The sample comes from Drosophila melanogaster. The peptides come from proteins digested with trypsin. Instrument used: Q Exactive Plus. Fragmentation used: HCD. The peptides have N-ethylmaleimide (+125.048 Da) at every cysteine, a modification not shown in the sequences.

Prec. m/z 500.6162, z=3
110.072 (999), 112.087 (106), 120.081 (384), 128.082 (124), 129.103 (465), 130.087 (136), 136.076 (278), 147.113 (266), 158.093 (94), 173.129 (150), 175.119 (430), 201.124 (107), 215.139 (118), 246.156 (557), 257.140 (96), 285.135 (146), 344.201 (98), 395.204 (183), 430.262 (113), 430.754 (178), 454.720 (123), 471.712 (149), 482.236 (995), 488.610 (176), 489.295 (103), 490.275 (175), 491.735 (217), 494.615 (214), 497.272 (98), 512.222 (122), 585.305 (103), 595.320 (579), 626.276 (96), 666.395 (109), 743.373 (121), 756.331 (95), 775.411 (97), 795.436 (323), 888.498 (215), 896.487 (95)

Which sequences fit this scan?
QKIHPTSIISGYR
Certainty: high

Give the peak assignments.
imm. H (110.07) | y(4) (482.24) | y(5) (595.32) | y(1) (175.12) | y(7) (795.44) | imm. Y (136.08) | b(8)-NH3 (888.50) | parent-H2O^3 (494.62) | y(3) (395.20) | b(4)-NH3 (490.28) | SI-CO internal (173.13) | SI internal (201.12) | imm. R-NH3 (112.09) | b(4)-H2O (489.30) | b(6)-H2O^2 (344.20) | y(9)^2 (497.27) | b(7)-NH3 (775.41) | y(8) (896.49) | y(1)-NH3 (158.09)

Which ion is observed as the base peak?
The peak at m/z 110.072 is the ion imm. H, which here means the immonium ion of histidine.

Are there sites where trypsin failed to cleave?
1, C-terminal to K2.

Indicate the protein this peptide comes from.
T-complex protein 1 subunit alpha (CCT1, P12613), residues 113 to 125.

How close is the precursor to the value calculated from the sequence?
From the calculated m/z, 500.6158, an error of +0.8 ppm follows.